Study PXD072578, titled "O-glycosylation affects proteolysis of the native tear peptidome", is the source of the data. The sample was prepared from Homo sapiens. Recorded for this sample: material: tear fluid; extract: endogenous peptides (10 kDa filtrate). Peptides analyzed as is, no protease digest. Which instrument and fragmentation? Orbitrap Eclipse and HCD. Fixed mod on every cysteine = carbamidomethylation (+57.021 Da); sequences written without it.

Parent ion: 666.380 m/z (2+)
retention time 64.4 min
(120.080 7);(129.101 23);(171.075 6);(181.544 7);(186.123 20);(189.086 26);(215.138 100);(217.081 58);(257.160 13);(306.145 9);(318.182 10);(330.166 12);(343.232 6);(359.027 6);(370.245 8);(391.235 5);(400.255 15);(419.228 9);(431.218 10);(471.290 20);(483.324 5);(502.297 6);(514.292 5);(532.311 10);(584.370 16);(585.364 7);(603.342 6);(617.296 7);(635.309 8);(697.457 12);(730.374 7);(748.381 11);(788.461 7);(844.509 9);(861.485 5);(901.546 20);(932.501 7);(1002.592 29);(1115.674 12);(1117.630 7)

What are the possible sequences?
SEITGFLLAGKPV
Confidence in the match: firm

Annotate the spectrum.
215.138 (y2 +PV), 343.232 (y3 +K), 400.255 (y4 +G), 471.290 (y5 +A), 584.370 (y6 +L), 697.457 (y7 +L), 901.546 (y9 +GF), 1002.592 (y10 +T), 1115.674 (y11 +I), 217.081 (b2 +SE), 330.166 (b3 +I), 431.218 (b4 +T), 635.309 (b6 +GF), 748.381 (b7 +L), 861.485 (b8 +L), 932.501 (b9 +A), 1117.630 (b11 +GK), 617.296 (b6-18), 730.374 (b7-18), 189.086 (a2), 186.123 (int. GK), 257.160 (int. AGK), 306.145 (int. TGF), 318.182 (int. GFL), 370.245 (int. LAGK), 419.228 (int. ITGF), 120.080 (F immonium)

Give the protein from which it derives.
Secretoglobin family 1D member 1 (SCGB1D1, O95968), residues 29 to 41.

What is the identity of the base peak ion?
The peak at m/z 215.138 is y2: the last 2 residues (PV), charge 1+.

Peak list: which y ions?
y2, y3, y4, y5, y6, y7, y9, y10 and y11.